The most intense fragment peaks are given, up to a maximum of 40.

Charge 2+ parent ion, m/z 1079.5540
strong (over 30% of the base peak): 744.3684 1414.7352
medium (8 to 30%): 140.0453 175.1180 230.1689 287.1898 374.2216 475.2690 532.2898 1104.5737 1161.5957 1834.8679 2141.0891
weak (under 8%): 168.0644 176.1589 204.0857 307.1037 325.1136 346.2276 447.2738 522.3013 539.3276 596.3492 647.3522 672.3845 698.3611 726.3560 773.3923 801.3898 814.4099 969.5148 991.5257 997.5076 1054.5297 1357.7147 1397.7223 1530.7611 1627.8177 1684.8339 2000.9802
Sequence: [TMT6plex]-GSTGPDGPVGP[Oxidation]P[Oxidation]GPQGPPGLR [65%]; else something unlisted [35%]
Peaks accounted for: 175.12 y(1), 230.17 intact tag, 287.19 b(1), 346.23 a(2), 374.22 b(2), 447.27 a(3), 475.27 b(3), 522.30 y(5)-NH3, 532.29 b(4), 539.33 y(5), 596.35 y(6), 726.36 b(6)-H2O, 744.37 b(6), 773.39 a(7), 801.39 b(7), 969.51 a(9), 991.53 y(10), 997.51 b(9), 1054.53 b(10), 1104.57 y(11), 1161.60 y(12), 1357.71 y(14), 1414.74 y(15)

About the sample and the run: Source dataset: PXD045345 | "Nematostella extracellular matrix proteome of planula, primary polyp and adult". Sample species: Nematostella vectensis. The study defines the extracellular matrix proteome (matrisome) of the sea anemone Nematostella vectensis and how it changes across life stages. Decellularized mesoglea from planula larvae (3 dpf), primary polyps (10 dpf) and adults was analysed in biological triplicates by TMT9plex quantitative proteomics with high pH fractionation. Sample conditions: material: decellularized mesoglea (extracellular matrix). Proteolysis: trypsin. Data acquired on Q Exactive.